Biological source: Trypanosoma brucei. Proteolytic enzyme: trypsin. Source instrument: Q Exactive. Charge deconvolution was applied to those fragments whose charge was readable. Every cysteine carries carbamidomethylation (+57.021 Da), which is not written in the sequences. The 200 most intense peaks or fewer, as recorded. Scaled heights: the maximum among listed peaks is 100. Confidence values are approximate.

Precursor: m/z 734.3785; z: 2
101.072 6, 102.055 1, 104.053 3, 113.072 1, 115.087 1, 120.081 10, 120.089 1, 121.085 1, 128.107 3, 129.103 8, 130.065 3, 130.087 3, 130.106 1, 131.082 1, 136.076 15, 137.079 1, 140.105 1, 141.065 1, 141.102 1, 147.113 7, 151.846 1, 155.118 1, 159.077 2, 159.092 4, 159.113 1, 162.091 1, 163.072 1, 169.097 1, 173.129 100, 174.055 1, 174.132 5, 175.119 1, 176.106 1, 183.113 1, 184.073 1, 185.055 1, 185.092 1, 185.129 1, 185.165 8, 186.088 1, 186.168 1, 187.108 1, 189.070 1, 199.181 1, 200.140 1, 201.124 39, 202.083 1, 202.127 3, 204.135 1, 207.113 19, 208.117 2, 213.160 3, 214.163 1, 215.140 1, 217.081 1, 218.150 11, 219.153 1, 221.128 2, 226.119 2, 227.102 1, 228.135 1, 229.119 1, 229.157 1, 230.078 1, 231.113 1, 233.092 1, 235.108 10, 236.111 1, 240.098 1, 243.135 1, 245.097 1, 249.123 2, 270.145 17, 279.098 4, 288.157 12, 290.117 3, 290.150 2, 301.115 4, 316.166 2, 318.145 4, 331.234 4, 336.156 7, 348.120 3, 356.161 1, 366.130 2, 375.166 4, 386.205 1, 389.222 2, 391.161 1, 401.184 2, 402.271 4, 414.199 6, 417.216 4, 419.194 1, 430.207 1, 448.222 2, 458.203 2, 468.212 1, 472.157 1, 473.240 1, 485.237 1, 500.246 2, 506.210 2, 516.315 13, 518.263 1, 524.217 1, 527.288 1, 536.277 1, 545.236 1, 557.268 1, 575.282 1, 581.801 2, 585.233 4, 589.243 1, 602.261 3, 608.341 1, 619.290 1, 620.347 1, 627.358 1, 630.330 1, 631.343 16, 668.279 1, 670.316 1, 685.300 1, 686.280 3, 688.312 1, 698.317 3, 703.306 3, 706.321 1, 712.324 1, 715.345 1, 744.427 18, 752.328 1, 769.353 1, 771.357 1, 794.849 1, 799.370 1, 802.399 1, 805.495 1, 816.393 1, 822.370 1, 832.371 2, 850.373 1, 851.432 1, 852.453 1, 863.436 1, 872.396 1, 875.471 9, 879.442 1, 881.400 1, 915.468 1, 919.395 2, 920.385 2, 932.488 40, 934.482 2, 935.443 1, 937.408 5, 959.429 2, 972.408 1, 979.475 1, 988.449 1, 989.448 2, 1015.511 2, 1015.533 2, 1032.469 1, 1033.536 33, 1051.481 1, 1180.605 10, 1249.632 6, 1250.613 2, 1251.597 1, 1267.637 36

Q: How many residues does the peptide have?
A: Peptide length = 14 residues.

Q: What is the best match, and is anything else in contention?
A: TVSFTGMIDNAIAK (confidence 99%)

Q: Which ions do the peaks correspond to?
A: 173.129 [a2], 932.488 [y9], 201.124 [b2], 1267.637 [y12], 1033.536 [y10], 207.113 [internal SF-CO], 744.427 [y7], 270.145 [b3-H2O], 631.343 [y6], 516.315 [y5], 288.157 [b3], 218.150 [y2], 120.081 [Imm-F], 1180.605 [y11], 235.108 [internal SF], 875.471 [y8], 129.103 [y1-H2O], 336.156 [internal SFT], 147.113 [y1], 1249.632 [y12-H2O], 414.199 [internal IDNA], 174.132 [a2 iso1], 331.234 [y3], 318.145 [internal SFT-H2O], 402.271 [y4], 301.115 [internal DNA], 417.216 [b4-H2O], 130.087 [y1-NH3], 202.127 [b2 iso1], 104.053 [Imm-M], 290.117 [internal TGM], 1015.533 [y10-H2O], 221.128 [internal FT-CO], 249.123 [internal FT], 1250.613 [b12], 159.077 [internal TG], 208.117 [internal SF-CO iso1], 581.801 [y11-H2O++], 536.277 [b5], 200.140 [y2-H2O], 187.108 [internal VS], 186.088 [internal NA], 518.263 [b5-H2O], 183.113 [b2-H2O], 169.097 [internal VS-H2O], 706.321 [b7-H2O], 575.282 [b6-H2O], 915.468 [y9-NH3], 202.083 [internal DN-CO], 131.082 [internal TG-CO], 230.078 [internal DN], 189.070 [internal GM], 236.111 [internal SF iso1], 141.065 [internal TG-H2O], 121.085 [Imm-F iso1], 130.106 [y1-H2O iso1], 159.113 [internal VS-CO], 229.119 [internal ID], 219.153 [y2 iso1], 231.113 [internal FT-H2O], 185.129 [internal AI]

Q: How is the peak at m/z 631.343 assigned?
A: The peak at m/z 631.343 is y6: the last 6 residues (DNAIAK), charge 1+.

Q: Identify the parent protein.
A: 69 kDa paraflagellar rod protein (PFRA, P22225), residues 143 to 156; the same sequence is also encoded elsewhere (other genes: 1).

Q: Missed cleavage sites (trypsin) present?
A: No missed sites.

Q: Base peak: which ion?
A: mz=173.129; ion=a2; description=the first 2 residues (TV), charge 1+, minus CO